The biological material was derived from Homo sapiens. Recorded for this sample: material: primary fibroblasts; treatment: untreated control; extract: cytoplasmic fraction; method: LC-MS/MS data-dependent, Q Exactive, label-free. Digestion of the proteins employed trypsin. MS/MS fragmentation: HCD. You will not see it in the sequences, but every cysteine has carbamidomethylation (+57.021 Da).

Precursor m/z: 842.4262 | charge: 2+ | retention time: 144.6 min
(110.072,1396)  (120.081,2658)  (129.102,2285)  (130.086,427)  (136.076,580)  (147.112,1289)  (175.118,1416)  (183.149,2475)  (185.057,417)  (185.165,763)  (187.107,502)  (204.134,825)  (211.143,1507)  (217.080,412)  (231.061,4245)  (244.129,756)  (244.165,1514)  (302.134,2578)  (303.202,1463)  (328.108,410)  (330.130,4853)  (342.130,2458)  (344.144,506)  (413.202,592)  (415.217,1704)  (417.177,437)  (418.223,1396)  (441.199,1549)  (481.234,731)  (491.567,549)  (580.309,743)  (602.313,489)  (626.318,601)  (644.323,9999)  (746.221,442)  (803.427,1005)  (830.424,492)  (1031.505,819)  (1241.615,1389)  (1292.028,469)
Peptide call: N(deam)DVLPLSNSVPEDVGK [99%]
Precursor error: +0.9 ppm | Cleavages seen: 9 of 15 | Taxon: Homo sapiens | Precursor neutral mass: 1682.838 Da
Peak labels: {"y6": 644.32, "b3": 330.13, "b2": 231.06, "a3": 302.13, "int(LP-CO)": 183.15, "int(PED)": 342.13, "y1-H2O": 129.10, "int(VPED)": 441.20, "int(LP)": 211.14, "y3": 303.20, "y4": 418.22, "y1": 147.11, "y2": 204.13, "y10": 1031.51, "y6-H2O": 626.32, "int(SVPE)": 413.20, "int(EDV)": 344.14, "y2-NH3": 187.11, "y8": 830.42, "y1-NH3": 130.09}